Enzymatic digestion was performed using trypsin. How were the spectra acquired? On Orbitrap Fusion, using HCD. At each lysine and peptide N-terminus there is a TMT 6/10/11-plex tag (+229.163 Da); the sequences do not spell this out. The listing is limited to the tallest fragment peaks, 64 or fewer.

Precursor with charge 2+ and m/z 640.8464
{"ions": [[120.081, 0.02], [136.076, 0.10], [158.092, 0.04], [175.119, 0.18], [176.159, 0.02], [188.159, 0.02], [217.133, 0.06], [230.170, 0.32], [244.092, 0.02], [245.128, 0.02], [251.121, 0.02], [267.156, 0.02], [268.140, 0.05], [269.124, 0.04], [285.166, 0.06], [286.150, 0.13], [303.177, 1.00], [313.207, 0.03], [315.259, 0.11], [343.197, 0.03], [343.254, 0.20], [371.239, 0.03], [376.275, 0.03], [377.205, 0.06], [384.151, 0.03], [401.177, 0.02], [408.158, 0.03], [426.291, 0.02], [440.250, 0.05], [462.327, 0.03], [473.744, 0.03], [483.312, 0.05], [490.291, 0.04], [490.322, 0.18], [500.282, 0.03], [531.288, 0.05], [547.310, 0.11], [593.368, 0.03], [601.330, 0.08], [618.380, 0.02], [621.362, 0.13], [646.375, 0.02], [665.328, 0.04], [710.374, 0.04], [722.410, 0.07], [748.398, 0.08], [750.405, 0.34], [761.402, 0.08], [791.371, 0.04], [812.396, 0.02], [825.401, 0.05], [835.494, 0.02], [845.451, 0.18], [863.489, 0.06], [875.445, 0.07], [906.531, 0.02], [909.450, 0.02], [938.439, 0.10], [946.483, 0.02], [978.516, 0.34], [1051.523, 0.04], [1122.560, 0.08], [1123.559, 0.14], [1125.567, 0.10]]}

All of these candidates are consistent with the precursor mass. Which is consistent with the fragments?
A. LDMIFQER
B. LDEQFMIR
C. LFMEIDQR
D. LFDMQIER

(C)

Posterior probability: 0.99
Labelled peaks:
imm(F)	120.081
y1-17	158.092
y1	175.119
cleaved tag	230.170
int(DQ)	244.092
y2-18	285.166
y2-17	286.150
y2	303.177
a1	315.259
b1	343.254
y3-17	401.177
int(FME)	408.158
a2	462.327
b2	490.322
y4	531.288
a3	593.368
b3	621.362
a4	722.410
b4	750.405
y6	791.371
a5	835.494
b5	863.489
y7	938.439
b6	978.516
Probably co-isolated: M(ox)LGYDNAPFTELM(ox)R (3+), giving b2 490.291, b3 547.310, y5 665.328, b4 710.374, y6 812.396, b5 825.401, y7 909.450